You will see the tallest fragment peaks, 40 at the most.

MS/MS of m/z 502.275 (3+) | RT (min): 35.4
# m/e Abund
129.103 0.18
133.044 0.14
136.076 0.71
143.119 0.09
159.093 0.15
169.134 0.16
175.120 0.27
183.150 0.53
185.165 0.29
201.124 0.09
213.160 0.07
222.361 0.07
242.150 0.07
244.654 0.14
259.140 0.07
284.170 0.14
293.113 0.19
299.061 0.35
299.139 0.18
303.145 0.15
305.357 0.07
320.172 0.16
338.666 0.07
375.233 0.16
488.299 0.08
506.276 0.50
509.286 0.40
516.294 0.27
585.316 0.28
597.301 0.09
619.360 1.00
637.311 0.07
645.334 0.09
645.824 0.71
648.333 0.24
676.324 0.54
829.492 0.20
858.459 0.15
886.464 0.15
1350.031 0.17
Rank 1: YRPVC[Carbamidomethyl]PILMVTR
Probability correct: 0.99
Modified residues: carbamidomethylation on C5
Calculated monoisotopic mass: 1503.8054 Da
Share of listed intensity explained: 51%
Bonds covered: 7 of 11
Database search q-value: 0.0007
Species: Verticillium dahliae
Neutral mass: 1503.803 Da
Order not shown by the fragments: Y1-R2, P3-V4, P6-I7, V10-T11
Identified fragments: {"133.044": "imm. C(cam)", "136.076": "imm. Y", "175.120": "y1", "201.124": "internal VT", "259.140": "y2-NH3", "303.145": "b2-NH3", "320.172": "b2", "338.666": "b5^2+", "375.233": "y3", "488.299": "a4", "506.276": "y4", "516.294": "b4", "619.360": "y5", "648.333": "a5", "676.324": "b5", "829.492": "y7", "886.464": "b7"}

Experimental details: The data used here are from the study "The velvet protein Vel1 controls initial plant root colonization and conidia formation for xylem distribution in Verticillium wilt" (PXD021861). Organism(s): Verticillium dahliae JR2. Sample details: strain: JR2; material: vegetative mycelium; medium: potato dextrose medium; time: 72 h growth; extract: GFP-Trap affinity pull-down eluate. The enzyme used for digestion was trypsin. Which instrument and fragmentation? Q Exactive HF and HCD.